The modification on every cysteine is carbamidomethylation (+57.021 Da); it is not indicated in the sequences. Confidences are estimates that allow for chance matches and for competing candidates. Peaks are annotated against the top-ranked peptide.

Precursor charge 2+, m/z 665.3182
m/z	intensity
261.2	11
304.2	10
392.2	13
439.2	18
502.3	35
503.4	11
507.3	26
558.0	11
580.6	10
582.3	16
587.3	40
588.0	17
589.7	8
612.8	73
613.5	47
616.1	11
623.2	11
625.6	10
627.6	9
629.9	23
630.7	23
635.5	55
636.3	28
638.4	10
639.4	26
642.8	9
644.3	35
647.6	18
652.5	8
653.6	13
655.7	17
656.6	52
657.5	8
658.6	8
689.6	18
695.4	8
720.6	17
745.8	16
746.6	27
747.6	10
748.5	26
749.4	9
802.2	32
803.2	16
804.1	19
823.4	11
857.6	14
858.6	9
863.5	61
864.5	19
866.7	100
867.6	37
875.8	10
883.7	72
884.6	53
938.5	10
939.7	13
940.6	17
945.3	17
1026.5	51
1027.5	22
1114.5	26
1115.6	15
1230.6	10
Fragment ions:
- 392.2: y4
- 507.3: y5
- 635.5: y6
- 748.5: y7
- 863.5: y8
- 1026.5: y9
- 587.3: y10 2+
- 1230.6: y11
- 616.1: y11 2+
- 304.2: b3
- 582.3: b5
- 695.4: b6
- 823.4: b7
- 938.5: b8
- 439.2: a4
- 656.6: p-H2O 2+
- 636.3: y6 isotope
- 749.4: y7 isotope
- 864.5: y8 isotope
- 1027.5: y9 isotope
Candidates:
- VGFYDLQDSTGK (confidence 99%)
Precursor error: -2.3 ppm
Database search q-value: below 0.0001
From protein: Lysine--tRNA ligase (lysS, A0AAC9QSX8)
Protein positions: 69-80
Species: Eubacterium limosum
Measured neutral mass: 1328.622 Da

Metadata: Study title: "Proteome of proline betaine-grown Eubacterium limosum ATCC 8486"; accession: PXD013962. Source organism: Eubacterium limosum. Experimental condition: strain: ATCC 8486; material: cells; medium: defined medium with 50 mM proline betaine; treatment: growth substrate proline betaine. Digestion: trypsin. Recorded on Orbitrap Fusion. Fragments were measured at unit resolution, so match them within 0.5 m/z.